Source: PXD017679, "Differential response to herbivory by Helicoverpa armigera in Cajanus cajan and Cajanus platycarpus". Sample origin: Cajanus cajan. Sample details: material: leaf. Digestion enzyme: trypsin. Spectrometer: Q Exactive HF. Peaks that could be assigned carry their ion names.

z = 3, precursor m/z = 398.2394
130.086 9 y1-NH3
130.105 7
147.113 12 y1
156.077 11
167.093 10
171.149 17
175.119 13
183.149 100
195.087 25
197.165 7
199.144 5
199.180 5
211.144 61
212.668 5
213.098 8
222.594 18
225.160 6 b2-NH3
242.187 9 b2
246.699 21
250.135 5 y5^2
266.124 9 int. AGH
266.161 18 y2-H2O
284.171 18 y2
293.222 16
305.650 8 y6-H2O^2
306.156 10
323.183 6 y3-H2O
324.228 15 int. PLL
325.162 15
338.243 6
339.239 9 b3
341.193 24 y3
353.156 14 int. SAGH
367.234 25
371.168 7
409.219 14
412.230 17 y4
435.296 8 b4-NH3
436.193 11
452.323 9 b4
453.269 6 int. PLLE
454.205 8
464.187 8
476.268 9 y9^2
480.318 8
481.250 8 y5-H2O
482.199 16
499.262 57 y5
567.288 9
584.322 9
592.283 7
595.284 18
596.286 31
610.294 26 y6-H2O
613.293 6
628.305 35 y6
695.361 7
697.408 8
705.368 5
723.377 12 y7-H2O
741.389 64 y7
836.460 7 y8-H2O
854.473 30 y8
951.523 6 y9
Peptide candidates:
* LKPLLESAGHK (prob. 0.50)
* LKPLIESAGHK (prob. 0.50)
Mass alone cannot separate the I and L versions.
Observed mass: 1191.696 Da